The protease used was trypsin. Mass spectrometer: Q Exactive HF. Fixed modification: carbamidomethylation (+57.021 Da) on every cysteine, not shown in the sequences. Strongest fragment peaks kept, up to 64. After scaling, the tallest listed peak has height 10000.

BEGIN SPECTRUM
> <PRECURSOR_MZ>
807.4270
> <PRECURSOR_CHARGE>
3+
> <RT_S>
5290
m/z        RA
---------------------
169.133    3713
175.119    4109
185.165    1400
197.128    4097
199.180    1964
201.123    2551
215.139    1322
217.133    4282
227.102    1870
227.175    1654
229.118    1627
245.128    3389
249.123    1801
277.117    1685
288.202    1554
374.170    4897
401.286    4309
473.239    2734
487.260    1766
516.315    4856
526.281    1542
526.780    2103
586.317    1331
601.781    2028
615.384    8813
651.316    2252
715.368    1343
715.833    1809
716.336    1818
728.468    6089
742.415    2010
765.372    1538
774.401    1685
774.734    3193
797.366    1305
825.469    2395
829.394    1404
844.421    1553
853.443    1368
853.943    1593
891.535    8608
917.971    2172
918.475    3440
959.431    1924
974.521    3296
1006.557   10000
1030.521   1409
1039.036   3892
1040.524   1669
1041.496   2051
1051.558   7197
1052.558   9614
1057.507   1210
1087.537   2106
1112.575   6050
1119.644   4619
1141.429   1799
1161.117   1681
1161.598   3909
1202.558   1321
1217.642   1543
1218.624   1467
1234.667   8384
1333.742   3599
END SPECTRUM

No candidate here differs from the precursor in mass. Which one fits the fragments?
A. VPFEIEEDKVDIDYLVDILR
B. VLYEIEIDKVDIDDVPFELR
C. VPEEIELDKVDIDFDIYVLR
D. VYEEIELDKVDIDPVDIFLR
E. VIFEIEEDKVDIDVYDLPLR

A

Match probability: 99%
Annotated peaks: 169.133: a2 | 175.119: y1 | 197.128: b2 | 199.180: int IL-CO | 201.123: int DI-CO | 217.133: int PF-CO | 227.175: int IL | 229.118: int DI | 245.128: int PF | 249.123: int FE-CO | 277.117: int FE | 288.202: y2 | 374.170: int PFE | 401.286: y3 | 473.239: b4 | 516.315: y4 | 586.317: b5 | 615.384: y5 | 651.316: b11^2 | 715.368: b6 | 728.468: y6 | 765.372: b13^2 | 774.401: y19^3 | 774.734: y19^3 iso1 | 844.421: b7 | 853.443: y14^2 | 853.943: y14^2 iso1 | 891.535: y7 | 917.971: y15^2 | 918.475: y15^2 iso1 | 959.431: b8 | 974.521: y16^2 | 1006.557: y8 | 1030.521: y17-NH3^2 | 1039.036: y17^2 | 1087.537: b9 | 1112.575: y18^2 | 1119.644: y9 | 1161.117: y19^2 | 1217.642: y10-NH3 | 1234.667: y10 | 1333.742: y11